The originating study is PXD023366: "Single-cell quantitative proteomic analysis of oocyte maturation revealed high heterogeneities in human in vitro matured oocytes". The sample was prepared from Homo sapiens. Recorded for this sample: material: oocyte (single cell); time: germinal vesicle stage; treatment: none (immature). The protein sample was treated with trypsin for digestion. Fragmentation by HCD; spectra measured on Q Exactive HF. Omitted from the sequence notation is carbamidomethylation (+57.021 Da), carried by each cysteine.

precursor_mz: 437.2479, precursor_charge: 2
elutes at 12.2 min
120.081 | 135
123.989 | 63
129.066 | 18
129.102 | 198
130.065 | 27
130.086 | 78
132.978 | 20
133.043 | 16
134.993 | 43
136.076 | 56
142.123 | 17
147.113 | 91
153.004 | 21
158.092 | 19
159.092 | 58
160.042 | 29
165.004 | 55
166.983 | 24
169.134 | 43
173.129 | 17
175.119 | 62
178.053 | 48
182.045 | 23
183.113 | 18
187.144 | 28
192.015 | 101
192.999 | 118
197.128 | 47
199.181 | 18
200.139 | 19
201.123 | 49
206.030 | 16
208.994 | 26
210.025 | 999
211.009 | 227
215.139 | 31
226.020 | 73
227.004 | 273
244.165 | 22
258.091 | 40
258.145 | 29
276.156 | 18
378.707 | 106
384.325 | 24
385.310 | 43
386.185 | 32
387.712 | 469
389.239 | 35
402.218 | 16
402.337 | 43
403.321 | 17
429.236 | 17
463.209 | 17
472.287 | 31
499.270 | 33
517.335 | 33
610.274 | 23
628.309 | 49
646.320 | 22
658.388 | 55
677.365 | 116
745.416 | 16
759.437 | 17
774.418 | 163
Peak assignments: y6^2 (387.71), y1-18 (129.10), y6 (774.42), y5 (677.37), y6-18^2 (378.71), y1 (147.11), y1-17 (130.09), internal PCKLE (628.31), b2 (197.13), a2 (169.13), y3 (389.24), y4 (517.34), internal PCKL (499.27), internal PCK (386.19), y2-18 (258.15), y2 (276.16), internal CKL (402.22), imm. C(cam) (133.04)
First choice: VPCKLEK (0.99)
Elemental formula: C38H68N10O11S
Share of listed intensity explained: 34%
Backbone bonds with an ion: 6 of 6
From protein: Transducin-like enhancer protein 6 (TLE6, Q9H808)
Location: 273-279
Taxon: Homo sapiens
Measured neutral mass: 872.481 Da